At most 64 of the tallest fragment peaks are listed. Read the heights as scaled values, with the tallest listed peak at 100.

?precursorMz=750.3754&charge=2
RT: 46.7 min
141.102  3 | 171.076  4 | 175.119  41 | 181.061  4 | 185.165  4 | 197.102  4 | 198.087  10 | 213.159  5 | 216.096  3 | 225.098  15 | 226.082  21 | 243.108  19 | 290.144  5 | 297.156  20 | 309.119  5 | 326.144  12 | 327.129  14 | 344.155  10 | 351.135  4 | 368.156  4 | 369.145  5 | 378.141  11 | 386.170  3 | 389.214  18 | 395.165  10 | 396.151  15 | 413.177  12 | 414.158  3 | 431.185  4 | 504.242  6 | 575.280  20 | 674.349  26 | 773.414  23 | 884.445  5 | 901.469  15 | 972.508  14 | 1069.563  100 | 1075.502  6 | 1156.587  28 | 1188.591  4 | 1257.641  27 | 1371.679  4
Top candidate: QNTSPAQVVADVDR
Posterior probability: 99%
PTMs: none; Molecular formula: C61H102N20O24; Monoisotopic mass: 1498.7376 Da; Precursor error: -0.9 ppm; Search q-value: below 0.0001; Residues whose order the peaks leave open: none
Identified fragments:
y10: 1069.563
y1: 175.119
y11: 1156.587
y12: 1257.641
y6: 674.349
y7: 773.414
b2-17: 226.082
y5: 575.280
internal-PAQ: 297.156
b2: 243.108
y3: 389.214
y8: 901.469
b2-18: 225.098
b3-17: 327.129
y9: 972.508
b4-18: 413.177
b3-18: 326.144
b3: 344.155
internal-NT-18: 198.087
y4: 504.242
y2: 290.144
y8-17: 884.445
b4: 431.185
y13: 1371.679
internal-NT: 216.096
b4-17: 414.158

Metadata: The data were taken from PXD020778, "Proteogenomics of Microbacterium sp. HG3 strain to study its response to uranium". Derived from Microbacterium sp. Conditions of this sample: strain: HG3. The digesting enzyme was trypsin. The instrument used was Q Exactive HF.